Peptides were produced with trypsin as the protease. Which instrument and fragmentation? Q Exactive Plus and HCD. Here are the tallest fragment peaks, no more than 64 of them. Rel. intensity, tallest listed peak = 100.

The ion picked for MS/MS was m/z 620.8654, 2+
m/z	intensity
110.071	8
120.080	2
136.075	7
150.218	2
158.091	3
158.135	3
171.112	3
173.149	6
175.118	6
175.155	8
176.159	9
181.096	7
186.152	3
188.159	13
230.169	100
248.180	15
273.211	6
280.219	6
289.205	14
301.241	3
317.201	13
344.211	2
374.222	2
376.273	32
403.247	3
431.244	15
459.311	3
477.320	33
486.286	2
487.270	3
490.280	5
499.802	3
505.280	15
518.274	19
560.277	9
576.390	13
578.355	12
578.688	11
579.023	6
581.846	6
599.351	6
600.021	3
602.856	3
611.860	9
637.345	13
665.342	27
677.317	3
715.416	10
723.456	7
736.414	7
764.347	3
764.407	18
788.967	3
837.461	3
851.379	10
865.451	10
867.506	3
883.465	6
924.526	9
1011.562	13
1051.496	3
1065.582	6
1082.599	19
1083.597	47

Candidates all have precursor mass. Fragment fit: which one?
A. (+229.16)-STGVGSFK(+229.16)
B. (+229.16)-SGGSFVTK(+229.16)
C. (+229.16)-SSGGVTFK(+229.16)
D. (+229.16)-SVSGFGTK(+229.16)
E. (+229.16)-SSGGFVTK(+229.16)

It is B, (+229.16)-SGGSFVTK(+229.16).

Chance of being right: 99%
Identified fragments: {"y1": 376.273, "y2": 477.320, "y3": 576.390, "y4": 723.456, "y6": 867.506, "y7": 924.526, "b1": 317.201, "b2": 374.222, "b3": 431.244, "b4": 518.274, "b5": 665.342, "b6": 764.407, "b7": 865.451, "y2-H2O": 459.311, "a1": 289.205, "a3": 403.247, "a4": 490.280, "a5": 637.345, "a6": 736.414, "a7": 837.461, "precursor-H2O++": 611.860, "immonium F": 120.080, "cleaved tag": 230.169}